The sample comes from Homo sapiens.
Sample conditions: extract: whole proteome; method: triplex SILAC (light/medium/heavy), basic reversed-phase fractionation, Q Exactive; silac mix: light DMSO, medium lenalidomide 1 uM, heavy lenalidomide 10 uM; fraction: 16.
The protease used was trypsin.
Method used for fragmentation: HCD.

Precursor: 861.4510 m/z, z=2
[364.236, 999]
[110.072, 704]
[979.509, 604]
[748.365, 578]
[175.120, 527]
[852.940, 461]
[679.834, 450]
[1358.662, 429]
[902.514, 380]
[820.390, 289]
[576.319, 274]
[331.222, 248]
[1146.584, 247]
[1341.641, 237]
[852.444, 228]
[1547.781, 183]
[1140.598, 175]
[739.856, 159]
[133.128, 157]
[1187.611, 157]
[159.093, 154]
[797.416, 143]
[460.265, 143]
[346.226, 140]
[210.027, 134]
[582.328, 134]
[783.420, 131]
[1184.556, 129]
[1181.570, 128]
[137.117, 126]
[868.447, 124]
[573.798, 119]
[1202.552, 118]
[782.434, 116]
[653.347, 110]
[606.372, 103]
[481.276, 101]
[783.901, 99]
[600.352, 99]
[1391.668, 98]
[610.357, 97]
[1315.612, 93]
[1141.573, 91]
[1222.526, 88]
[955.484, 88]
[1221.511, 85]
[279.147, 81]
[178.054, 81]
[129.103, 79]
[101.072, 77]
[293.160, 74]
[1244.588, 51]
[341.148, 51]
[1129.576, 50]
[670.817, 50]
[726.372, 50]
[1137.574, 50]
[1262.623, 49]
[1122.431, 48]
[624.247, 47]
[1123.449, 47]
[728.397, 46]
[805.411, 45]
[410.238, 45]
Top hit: LIHPDEDISLEERR
Est. probability: 0.99
PTMs: none
Molecular formula: C73H120N22O26
Monoisotopic mass: 1720.8744 Da
Share of listed intensity explained: 61%
Protein: BUB3-interacting and GLEBS motif-containing protein ZNF207 (ZNF207, O43670)
Neutral mass: 1720.887 Da
Order not fixed by the main ion series: P4-D5, E6-D7, I8-E11
Peak identities: [(364.24, "b3"), (110.07, "imm H"), (748.37, "y12^2"), (175.12, "y1"), (852.94, "precursor-17^2"), (679.83, "y11^2"), (1358.66, "y11"), (902.51, "y7"), (820.39, "b7"), (576.32, "b5"), (331.22, "y2"), (1146.58, "y9"), (1341.64, "y11-17"), (852.44, "precursor-18^2"), (1547.78, "b13"), (739.86, "y12-17^2"), (460.27, "y3"), (346.23, "b3-18"), (573.80, "y9^2"), (1391.67, "b12"), (1244.59, "y10-17"), (1262.62, "b11")]